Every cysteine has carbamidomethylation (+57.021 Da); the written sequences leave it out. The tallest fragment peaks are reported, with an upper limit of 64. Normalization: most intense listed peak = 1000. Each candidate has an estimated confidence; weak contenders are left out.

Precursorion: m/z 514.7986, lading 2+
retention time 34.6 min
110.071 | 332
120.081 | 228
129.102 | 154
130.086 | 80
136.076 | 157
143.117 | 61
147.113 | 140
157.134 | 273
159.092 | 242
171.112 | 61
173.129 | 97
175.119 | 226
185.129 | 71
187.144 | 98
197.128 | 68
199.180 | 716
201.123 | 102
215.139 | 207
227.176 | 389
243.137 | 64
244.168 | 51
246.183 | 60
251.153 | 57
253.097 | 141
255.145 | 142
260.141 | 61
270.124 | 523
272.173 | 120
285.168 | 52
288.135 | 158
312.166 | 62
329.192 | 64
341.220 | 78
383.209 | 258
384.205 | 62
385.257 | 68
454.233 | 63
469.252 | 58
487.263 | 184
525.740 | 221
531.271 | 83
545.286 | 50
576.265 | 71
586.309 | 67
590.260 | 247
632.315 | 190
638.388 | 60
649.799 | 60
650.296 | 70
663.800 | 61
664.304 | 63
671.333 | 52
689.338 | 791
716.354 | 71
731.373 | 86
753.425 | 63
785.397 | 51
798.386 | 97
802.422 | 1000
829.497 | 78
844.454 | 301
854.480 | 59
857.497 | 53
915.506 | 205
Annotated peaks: 175.119 y1 +R, 272.173 y2 +P, 385.257 y3 +L, 545.286 y4 +C, 632.315 y5 +S, 689.338 y6 +G, 802.422 y7 +I, 915.506 y8 +L, 227.176 b2 +IL, 854.480 b8, 255.145 y2-NH3, 671.333 y6-H2O, 785.397 y7-NH3, 199.180 a2
What it could be: {"ILIGSCLPR": "99%"}
Molecular formula: C45H81N13O12S | Theoretical neutral mass: 1027.5848 Da | Error: -2.1 ppm | Intensity explained: 40% | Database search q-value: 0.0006 | Taxon: Bos taurus | Neutral mass: 1027.583 Da

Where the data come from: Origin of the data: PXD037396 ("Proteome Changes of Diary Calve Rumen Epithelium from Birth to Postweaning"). Species: Bos taurus. Experimental condition: strain: Holstein; material: rumen epithelium. Proteins were subjected to digestion with trypsin. The spectra come from Q Exactive HF, and fragmentation was by HCD.